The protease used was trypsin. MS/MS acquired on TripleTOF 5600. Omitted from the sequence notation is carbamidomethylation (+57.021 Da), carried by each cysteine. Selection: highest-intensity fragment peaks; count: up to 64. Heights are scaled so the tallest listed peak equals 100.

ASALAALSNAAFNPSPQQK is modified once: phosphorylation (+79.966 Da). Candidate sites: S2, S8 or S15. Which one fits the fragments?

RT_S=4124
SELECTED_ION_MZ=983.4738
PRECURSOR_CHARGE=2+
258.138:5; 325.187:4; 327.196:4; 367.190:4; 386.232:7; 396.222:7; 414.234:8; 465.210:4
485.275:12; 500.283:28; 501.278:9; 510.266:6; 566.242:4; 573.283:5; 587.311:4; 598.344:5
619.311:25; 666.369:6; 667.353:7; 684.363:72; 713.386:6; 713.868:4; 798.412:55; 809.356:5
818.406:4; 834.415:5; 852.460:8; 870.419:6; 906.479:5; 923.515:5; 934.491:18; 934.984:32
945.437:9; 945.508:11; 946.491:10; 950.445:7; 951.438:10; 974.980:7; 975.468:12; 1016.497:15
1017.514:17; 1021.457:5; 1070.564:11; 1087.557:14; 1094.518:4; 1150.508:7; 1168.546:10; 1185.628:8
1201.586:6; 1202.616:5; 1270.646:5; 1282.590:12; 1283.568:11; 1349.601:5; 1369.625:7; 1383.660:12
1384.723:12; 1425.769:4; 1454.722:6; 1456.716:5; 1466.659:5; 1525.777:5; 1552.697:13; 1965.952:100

S8 carries the modification: ASALAALS(ph)NAAFNPSPQQK. Judged by b5 at 414.234, b6 at 485.275 and y14 at 1552.697, the fit is to S8 and not to S2. Fits S8, not S15: y6 at 684.363, y7 at 798.412 and y9 at 1016.497.

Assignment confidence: firm, 99%
Fragment ions: b4-H2O = 325.19 | b5-H2O = 396.22 | b5 = 414.23 | b6 = 485.28 | y4 = 500.28 | y5 = 587.31 | y6-H2O = 666.37 | y6-NH3 = 667.35 | y6 = 684.36 | y7 = 798.41 | b10-H3PO4 = 852.46 | prec-H3PO4++ = 934.49 | b10 = 950.45 | prec-NH3++ = 974.98 | y9 = 1016.50 | b11 = 1021.46 | b12-H3PO4 = 1070.56 | y10 = 1087.56 | b12-H2O = 1150.51 | b12 = 1168.55 | y11 = 1201.59 | b13 = 1282.59 | y14-H3PO4 = 1454.72 | b15 = 1466.66 | y15-H3PO4 = 1525.78 | y14 = 1552.70 | prec = 1965.95